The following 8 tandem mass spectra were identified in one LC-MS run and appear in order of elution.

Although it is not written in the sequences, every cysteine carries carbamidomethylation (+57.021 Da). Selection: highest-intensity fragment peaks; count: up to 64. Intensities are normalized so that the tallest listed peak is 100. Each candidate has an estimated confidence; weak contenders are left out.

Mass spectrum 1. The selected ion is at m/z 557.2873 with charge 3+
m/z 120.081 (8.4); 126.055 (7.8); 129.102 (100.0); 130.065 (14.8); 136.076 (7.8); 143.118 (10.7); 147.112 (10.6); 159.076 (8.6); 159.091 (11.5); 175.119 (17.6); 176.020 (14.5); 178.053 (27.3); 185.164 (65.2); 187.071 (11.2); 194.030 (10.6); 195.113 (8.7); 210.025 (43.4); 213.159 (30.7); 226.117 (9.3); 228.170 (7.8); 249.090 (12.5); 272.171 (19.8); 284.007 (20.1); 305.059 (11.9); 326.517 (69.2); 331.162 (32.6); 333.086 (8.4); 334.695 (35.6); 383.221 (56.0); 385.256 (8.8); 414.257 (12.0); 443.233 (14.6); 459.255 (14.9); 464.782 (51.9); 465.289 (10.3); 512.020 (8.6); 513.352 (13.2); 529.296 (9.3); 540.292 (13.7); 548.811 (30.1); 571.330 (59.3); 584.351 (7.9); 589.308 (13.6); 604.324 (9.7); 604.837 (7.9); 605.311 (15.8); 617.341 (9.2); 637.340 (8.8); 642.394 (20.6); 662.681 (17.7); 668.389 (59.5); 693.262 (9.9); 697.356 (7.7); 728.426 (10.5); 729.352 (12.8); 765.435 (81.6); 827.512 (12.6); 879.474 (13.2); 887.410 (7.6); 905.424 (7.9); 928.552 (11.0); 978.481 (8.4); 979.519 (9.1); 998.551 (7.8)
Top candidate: VLTM[Oxidation]SGWNPPPGNRK (high)
Stretches of unproven order: V1-L2, T3-M4, S5-W7, P11-R14
Identified fragments: 147.112 [y1], 571.330 [y5], 668.389 [y6], 334.695 [y6++], 765.435 [y7], 383.221 [y7++], 879.474 [y8], 605.311 [y11++], 729.352 [y13++], 213.159 [b2], 905.424 [b8], 129.102 [y1-H2O], 697.356 [y13-CH4SO++], 443.233 [b4-H2O], 887.410 [b8-H2O], 185.164 [a2], 159.091 [immonium W]

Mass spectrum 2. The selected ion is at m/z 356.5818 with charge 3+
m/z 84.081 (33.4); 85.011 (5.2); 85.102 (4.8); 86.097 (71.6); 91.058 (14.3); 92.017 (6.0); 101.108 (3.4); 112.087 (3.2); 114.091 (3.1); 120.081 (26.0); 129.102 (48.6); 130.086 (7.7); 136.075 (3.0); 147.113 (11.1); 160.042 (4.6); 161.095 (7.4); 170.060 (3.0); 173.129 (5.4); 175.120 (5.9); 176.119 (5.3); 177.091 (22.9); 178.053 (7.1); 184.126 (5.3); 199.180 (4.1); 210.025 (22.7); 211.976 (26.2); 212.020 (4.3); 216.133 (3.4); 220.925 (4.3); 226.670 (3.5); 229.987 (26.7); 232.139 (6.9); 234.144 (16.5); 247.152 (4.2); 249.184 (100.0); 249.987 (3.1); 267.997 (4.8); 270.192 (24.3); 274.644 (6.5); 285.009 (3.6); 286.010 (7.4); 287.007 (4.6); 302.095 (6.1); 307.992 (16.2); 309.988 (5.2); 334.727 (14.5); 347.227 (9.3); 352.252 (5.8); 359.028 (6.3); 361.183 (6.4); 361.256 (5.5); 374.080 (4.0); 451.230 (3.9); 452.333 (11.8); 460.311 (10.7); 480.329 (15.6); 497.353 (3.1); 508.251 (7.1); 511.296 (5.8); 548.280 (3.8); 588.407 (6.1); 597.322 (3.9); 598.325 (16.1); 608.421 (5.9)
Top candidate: RIPIKLISK (high)
Stretches of unproven order: R1-I2
Identified fragments: 147.113 [y1], 234.144 [y2], 347.227 [y3], 460.311 [y4], 588.407 [y5], 270.192 [b2], 184.126 [b3++], 480.329 [b4], 608.421 [b5], 361.256 [b6++], 129.102 [y1-H2O], 130.086 [y1-NH3], 216.133 [y2-H2O], 175.120 [b3-H2O++], 352.252 [b6-H2O++], 452.333 [a4], 84.081 [immonium K-NH3], 86.097 [immonium L/I], 101.108 [immonium K], 112.087 [immonium R-NH3]

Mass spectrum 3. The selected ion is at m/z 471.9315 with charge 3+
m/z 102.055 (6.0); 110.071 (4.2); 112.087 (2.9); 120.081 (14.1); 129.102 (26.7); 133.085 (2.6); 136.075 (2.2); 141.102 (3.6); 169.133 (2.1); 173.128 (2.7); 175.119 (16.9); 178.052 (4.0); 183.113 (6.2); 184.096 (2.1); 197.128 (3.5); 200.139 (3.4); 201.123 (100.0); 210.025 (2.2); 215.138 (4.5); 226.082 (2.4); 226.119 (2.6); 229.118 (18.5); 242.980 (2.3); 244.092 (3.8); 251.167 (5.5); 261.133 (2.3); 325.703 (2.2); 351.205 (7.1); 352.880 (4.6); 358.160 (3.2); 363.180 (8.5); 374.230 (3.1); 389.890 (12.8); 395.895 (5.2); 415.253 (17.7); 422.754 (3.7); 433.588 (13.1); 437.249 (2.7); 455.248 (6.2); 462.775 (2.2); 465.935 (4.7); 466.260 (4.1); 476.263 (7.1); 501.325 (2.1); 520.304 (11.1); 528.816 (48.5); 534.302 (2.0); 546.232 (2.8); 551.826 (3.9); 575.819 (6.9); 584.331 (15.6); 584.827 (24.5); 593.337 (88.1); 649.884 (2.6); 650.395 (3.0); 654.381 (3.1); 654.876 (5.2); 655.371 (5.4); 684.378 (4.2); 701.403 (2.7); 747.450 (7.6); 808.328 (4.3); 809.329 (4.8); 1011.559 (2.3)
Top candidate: DLENLKAEVARR (high)
Stretches of unproven order: N4-L5, A7-E8, V9-R11
Identified fragments: 175.119 [y1], 501.325 [y4], 251.167 [y4++], 701.403 [y6], 351.205 [y6++], 415.253 [y7++], 528.816 [y9++], 352.880 [y9+++], 593.337 [y10++], 395.895 [y10+++], 649.884 [y11++], 433.588 [y11+++], 229.118 [b2], 358.160 [b3], 684.378 [y6-NH3], 520.304 [y9-NH3++], 584.331 [y10-H2O++], 584.827 [y10-NH3++], 201.123 [a2], 466.260 [precursor-NH3+++], 200.139 [int(KA)], 226.082 [int(EN-H2O)], 244.092 [int(EN)], 102.055 [immonium E], 112.087 [immonium R-NH3]

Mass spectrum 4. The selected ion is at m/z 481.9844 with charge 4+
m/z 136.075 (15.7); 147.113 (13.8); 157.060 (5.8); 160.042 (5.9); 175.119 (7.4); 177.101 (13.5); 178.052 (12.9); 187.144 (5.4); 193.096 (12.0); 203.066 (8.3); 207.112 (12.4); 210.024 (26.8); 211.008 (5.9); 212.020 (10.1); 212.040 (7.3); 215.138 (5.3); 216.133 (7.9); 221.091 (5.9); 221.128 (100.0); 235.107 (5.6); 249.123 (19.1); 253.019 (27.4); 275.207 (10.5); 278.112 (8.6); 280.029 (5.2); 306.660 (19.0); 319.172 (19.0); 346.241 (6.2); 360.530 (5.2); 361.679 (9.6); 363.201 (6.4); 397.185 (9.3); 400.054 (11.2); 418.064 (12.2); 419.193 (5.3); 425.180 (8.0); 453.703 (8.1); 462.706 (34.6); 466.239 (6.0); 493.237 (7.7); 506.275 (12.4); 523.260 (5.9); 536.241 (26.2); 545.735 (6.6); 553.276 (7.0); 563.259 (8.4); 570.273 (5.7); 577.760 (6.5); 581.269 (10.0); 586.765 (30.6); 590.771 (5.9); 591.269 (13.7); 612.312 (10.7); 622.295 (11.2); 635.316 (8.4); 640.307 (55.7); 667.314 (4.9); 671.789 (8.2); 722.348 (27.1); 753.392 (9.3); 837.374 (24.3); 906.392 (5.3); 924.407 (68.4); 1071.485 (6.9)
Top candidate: SKGYGFITFSDSECAKK (high)
Stretches of unproven order: S1-K2, G3-G5
Identified fragments: 147.113 [y1], 275.207 [y2], 346.241 [y3], 506.275 [y4], 635.316 [y5], 722.348 [y6], 361.679 [y6++], 837.374 [y7], 419.193 [y7++], 924.407 [y8], 462.706 [y8++], 536.241 [y9++], 586.765 [y10++], 216.133 [b2], 493.237 [b5], 640.307 [b6], 753.392 [b7], 906.392 [y8-H2O], 453.703 [y8-H2O++], 577.760 [y10-H2O++], 622.295 [b6-H2O], 612.312 [a6], 187.144 [int(IT-CO)], 193.096 [int(GY-CO)], 203.066 [int(SD)], 207.112 [int(FS-CO)], 215.138 [int(IT)], 221.091 [int(GY)], 221.128 [int(TF-CO)], 235.107 [int(FS)], 249.123 [int(TF)], 278.112 [int(GYG)], 425.180 [int(GYGF)], 136.075 [immonium Y]

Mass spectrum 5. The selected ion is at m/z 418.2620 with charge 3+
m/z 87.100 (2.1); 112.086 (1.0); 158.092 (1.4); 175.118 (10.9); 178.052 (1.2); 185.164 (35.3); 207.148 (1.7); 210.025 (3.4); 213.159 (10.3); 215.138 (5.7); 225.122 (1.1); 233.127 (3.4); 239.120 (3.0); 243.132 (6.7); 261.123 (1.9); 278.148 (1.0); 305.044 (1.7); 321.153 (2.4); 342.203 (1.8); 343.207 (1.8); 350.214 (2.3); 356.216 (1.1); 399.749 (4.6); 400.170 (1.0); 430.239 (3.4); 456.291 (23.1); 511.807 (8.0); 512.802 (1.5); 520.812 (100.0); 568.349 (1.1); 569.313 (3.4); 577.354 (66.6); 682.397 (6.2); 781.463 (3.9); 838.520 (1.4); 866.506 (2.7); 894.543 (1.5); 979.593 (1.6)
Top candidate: VLELVLRSPAR (high)
Stretches of unproven order: L6-R7, P9-A10
Identified fragments: 175.118 [y1], 343.207 [y3], 430.239 [y4], 350.214 [y6++], 399.749 [y7++], 456.291 [y8++], 520.812 [y9++], 577.354 [y10++], 213.159 [b2], 342.203 [b3], 158.092 [y1-NH3], 569.313 [y5-NH3], 682.397 [y6-NH3], 781.463 [y7-NH3], 894.543 [y8-NH3], 511.807 [y9-H2O++], 568.349 [y10-H2O++], 185.164 [a2], 215.138 [int(LE-CO)], 225.122 [int(LE-H2O)], 243.132 [int(LE)], 356.216 [int(LEL)], 112.086 [immonium R-NH3]

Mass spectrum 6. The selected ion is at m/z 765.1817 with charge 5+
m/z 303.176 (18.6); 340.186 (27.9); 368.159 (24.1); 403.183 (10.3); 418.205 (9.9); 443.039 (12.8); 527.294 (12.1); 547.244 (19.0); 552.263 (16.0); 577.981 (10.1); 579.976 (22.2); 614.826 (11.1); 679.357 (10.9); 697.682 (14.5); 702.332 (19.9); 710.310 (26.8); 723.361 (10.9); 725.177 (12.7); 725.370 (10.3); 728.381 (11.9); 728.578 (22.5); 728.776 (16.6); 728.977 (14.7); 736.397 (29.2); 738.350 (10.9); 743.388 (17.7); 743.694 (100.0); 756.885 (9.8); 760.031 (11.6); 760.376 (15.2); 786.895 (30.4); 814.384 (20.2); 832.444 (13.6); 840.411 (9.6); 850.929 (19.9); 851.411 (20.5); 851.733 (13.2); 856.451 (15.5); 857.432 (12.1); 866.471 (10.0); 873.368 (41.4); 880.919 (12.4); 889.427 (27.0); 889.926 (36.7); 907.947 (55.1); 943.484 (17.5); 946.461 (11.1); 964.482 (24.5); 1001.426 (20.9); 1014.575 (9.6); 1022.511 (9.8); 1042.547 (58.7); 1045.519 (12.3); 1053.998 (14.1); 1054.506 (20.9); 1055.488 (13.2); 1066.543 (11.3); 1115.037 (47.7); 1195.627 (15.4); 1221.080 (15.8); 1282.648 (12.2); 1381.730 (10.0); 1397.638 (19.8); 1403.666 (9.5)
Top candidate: VSTDLLREGAPIEPDPPVSHWKPEAVQYYEDGAR (fairly high)
Stretches of unproven order: V1-D4, L5-A10, P11-E13, P14-D15, P16-K22, P23-V26, G32-R34
Identified fragments: 303.176 [y3], 418.205 [y4], 547.244 [y5], 710.310 [y6], 873.368 [y7], 1001.426 [y8], 1397.638 [y12], 1115.037 [y19++], 743.694 [y19+++], 1221.080 [y21++], 814.384 [y21+++], 403.183 [b4], 1042.547 [b10], 1381.730 [b13], 340.186 [int(PIE)], 552.263 [int(PIEPD)]

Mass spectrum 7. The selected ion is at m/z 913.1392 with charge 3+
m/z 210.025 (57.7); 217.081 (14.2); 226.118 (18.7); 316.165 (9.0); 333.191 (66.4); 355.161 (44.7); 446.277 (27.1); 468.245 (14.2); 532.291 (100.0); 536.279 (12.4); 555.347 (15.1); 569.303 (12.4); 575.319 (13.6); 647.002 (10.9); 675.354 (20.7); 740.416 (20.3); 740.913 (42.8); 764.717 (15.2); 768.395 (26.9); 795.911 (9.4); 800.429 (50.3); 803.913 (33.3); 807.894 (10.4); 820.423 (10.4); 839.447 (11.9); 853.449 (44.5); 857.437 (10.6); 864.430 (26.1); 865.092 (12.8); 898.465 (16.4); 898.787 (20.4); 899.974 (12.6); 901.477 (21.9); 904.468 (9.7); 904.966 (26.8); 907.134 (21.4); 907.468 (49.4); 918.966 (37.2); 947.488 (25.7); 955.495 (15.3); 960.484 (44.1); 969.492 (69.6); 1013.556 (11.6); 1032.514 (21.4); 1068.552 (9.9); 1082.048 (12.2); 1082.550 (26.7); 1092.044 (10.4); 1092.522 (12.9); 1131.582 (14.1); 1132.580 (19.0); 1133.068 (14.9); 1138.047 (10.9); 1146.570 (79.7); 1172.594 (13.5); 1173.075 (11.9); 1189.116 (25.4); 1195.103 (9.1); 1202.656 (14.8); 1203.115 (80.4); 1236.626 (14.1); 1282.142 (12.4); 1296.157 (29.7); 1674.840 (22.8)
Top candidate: RKNRPPGAADNTAWAVMTPQELWK (high)
Stretches of unproven order: R1-R4, P5-D10, N11-A13, P19-Q20
Identified fragments: 333.191 [y2], 446.277 [y3], 575.319 [y4], 800.429 [y6], 901.477 [y7], 1032.514 [y8], 1131.582 [y9], 1674.840 [y14], 555.347 [b4], 532.291 [b10++], 675.354 [b13++], 768.395 [b14++], 803.913 [b15++], 853.449 [b16++], 918.966 [b17++], 969.492 [b18++], 1082.048 [b20++], 1146.570 [b21++], 1203.115 [b22++], 1296.157 [b23++], 316.165 [y2-NH3], 1282.142 [y23-H2O++], 960.484 [b18-H2O++], 1138.047 [b21-NH3++], 907.134 [precursor-H2O+++], 907.468 [precursor-NH3+++], 226.118 [int(PQ)], 355.161 [int(PQE)], 468.245 [int(PQEL)], 1082.550 [b20++ M+1], 1132.580 [y9 M+1]

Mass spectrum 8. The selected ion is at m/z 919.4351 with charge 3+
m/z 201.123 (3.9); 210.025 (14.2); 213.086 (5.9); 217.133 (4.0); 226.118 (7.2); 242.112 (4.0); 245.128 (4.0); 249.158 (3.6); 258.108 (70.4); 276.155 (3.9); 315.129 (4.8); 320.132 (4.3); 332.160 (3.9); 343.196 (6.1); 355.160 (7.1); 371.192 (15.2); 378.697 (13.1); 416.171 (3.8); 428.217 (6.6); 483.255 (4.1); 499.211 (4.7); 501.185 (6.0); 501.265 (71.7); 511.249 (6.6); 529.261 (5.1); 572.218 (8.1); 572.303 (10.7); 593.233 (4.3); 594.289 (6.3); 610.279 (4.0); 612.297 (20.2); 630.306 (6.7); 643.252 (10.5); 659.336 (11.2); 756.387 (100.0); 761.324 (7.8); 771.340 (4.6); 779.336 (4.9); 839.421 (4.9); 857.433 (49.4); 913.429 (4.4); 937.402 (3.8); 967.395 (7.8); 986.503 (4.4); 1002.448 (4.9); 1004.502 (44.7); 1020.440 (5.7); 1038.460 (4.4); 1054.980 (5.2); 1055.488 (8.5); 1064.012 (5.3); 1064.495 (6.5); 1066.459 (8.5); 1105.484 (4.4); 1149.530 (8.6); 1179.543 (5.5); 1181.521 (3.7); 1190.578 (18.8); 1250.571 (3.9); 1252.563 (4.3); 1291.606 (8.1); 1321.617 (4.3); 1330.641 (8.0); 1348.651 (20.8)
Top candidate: DAAIGTTPFSTCSVGTWFTPSAPQEK (high)
Stretches of unproven order: D1-A3, P8-V14, G15-T16, P23-Q24, E25-K26
Identified fragments: 276.155 [y2], 501.265 [y4], 572.303 [y5], 659.336 [y6], 756.387 [y7], 378.697 [y7++], 857.433 [y8], 1004.502 [y9], 1190.578 [y10], 1348.651 [y12], 258.108 [b3], 371.192 [b4], 428.217 [b5], 529.261 [b6], 630.306 [b7], 483.255 [y4-H2O], 839.421 [y8-H2O], 1330.641 [y12-H2O], 1054.980 [y19-H2O++], 1055.488 [y19-NH3++], 511.249 [b6-H2O], 612.297 [b7-H2O], 343.196 [a4], 913.429 [precursor-H2O+++], 217.133 [int(PF-CO)], 226.118 [int(PQ)], 245.128 [int(PF)], 332.160 [int(PFS)], 355.160 [int(PQE)], 593.233 [int(PFSTC)], 610.279 [int(PSAPQE)]

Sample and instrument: Species in the dataset: Homo sapiens and Mus musculus. enzyme=trypsin. Recorded on Q Exactive.